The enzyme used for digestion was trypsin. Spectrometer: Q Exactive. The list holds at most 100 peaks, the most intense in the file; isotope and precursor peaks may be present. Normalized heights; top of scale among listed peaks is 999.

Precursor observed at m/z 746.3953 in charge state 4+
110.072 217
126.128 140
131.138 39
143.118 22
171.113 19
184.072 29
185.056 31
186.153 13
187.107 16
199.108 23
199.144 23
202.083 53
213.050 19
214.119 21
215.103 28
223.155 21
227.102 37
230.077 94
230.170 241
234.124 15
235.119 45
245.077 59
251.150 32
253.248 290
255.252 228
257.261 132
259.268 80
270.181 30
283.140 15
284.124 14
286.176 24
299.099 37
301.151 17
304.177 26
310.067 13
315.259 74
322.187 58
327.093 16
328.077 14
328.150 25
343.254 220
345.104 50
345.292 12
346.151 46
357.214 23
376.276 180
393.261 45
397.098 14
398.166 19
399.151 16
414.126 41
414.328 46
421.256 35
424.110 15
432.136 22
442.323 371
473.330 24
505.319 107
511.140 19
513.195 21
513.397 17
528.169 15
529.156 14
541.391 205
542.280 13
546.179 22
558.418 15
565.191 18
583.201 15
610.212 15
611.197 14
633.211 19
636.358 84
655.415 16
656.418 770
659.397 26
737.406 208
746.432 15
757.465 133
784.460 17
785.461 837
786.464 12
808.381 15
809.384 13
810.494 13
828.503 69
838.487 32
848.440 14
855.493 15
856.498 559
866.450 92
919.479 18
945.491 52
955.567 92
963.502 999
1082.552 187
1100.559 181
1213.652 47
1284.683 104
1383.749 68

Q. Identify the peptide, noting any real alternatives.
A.
- (tmt)-LVVDEAVNDDNSVVALHPETMEK(tmt) 0.99

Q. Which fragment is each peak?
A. immonium H 110.072; tag reporter 126.128; tag reporter 131.138; AV-28 internal 143.118; AV internal 171.113; NS-18 internal 184.072; SV internal 187.107; PE-28 internal 199.108; VV internal 199.144; NS internal 202.083; VN internal 214.119; VD internal 215.103; LH-28 internal 223.155; PE internal 227.102; ND internal 230.077; intact tag 230.170; HP internal 235.119; DE internal 245.077; LH internal 251.150; VVA internal 270.181; NSV-18 internal 283.140; SVV internal 286.176; NSV internal 301.151; a1 315.259; ALH internal 322.187; PET internal 328.150; b1 343.254; NDD internal 345.104; SVVA internal 357.214; y1 376.276; a2 414.328; VALH internal 421.256; DDNS internal 432.136; b2 442.323; y2 505.319; a3 513.397; b3 541.391; y3 636.358; b4 656.418; y4 737.406; a5 757.465; b5 785.461; b5 13C 786.464; a6 828.503; b6-18 838.487; y5-18 848.440; b6 856.498; y5 866.450; y6-18 945.491; b7 955.567; y6 963.502; y7-18 1082.552; y7 1100.559; y8 1213.652; y9 1284.683; y10 1383.749

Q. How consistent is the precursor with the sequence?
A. Theoretical m/z = 746.3928, thus error = +3.3 ppm.

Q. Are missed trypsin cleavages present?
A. None.